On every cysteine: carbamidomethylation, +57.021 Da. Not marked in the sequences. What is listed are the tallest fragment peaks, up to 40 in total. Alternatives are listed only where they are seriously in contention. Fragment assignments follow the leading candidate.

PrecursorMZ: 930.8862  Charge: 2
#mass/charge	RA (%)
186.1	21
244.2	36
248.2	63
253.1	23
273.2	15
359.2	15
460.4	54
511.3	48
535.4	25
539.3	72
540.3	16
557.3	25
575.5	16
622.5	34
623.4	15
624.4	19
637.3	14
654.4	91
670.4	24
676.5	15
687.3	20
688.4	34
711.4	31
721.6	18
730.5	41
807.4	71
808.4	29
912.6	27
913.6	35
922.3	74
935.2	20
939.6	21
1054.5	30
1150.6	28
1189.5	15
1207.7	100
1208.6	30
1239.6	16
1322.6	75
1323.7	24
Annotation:
* 248.2 = y2 +TK
* 535.4 = y5 +GTE
* 622.5 = y6 +S
* 807.4 = y8 +GQ
* 1150.6 = y11 +PMD
* 1207.7 = y12 +G
* 1322.6 = y13 +N(deam)
* 730.5 = y14++ +H
* 186.1 = b2 +AN
* 273.2 = b3 +S
* 539.3 = b5 +EH
* 654.4 = b6 +N(deam)
* 711.4 = b7 +G
* 808.4 = b8 +P
* 939.6 = b9 +M
* 1054.5 = b10 +D
* 1239.6 = b12 +GQ
* 359.2 = y3-H2O
* 1189.5 = y12-H2O
* 721.6 = y14-H2O++
* 637.3 = b6-NH3
* 511.3 = a5
* 922.3 = prec-H2O++
* 540.3 = b5 iso1
* 623.4 = y6 iso1
* 1208.6 = y12 iso1
* 1323.7 = y13 iso1
Candidates, best first:
#1 ANSEHN(deam)GPMDGQSGTETK (confidence 0.99)
Modifications: deamidation on N6
Stretches of unproven order: A1-N2, G11-Q12, G14-E16, T17-K18

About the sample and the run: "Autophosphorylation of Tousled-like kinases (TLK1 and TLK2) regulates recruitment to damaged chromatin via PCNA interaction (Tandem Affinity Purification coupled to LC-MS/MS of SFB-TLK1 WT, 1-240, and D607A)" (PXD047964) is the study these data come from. Species of origin: Homo sapiens. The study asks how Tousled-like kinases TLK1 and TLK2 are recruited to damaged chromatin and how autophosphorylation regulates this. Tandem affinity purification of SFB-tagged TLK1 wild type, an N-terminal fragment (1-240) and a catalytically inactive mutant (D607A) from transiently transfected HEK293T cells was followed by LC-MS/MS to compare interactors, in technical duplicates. The sample: strain: HEK293T; material: cells; treatment: tandem affinity purification with SFB-TLK1 bait; extract: streptavidin and S-protein affinity purified complexes. The sample was digested using trypsin. Mass spectrometer: Orbitrap Fusion Lumos. Fragment m/z values are accurate only to about 0.5.